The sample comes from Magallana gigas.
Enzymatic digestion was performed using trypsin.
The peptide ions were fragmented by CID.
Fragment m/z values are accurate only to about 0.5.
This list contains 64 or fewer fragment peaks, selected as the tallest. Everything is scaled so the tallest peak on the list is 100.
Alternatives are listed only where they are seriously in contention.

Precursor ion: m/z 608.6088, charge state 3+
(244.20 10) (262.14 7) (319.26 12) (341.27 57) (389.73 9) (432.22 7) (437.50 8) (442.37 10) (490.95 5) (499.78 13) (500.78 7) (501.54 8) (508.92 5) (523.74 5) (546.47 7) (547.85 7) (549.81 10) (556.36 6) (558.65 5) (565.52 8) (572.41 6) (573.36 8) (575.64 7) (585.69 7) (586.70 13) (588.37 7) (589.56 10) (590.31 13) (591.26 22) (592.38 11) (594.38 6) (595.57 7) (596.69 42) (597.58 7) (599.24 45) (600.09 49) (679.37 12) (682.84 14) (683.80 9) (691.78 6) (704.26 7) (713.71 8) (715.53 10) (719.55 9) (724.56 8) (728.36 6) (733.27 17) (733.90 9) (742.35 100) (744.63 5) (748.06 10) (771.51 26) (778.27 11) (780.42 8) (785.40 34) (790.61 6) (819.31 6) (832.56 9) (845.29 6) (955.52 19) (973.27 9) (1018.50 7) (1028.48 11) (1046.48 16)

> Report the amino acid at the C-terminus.
K, lysine.

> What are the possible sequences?
TYDANNVDSESWTPPK (prob. 0.99)

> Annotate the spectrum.
244.20: y2 | 341.27: y3 | 442.37: y4 | 715.53: y6 | 1046.48: y9 | 523.74: y9^2+ | 573.36: y10^2+ | 780.42: y14^2+ | 679.37: b6 | 778.27: b7 | 490.95: b9^2+ | 599.24: b11^2+ | 691.78: b12^2+ | 742.35: b13^2+ | 771.51: y14-H2O^2+ | 682.84: b12-H2O^2+

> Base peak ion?
m/z: 742.35 | Ion: b13^2+ | Description: the first 13 residues (TYDANNVDSESWT), charge 2+

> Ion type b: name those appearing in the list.
b6, b7, b9, b11, b12 and b13.

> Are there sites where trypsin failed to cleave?
No missed cleavages.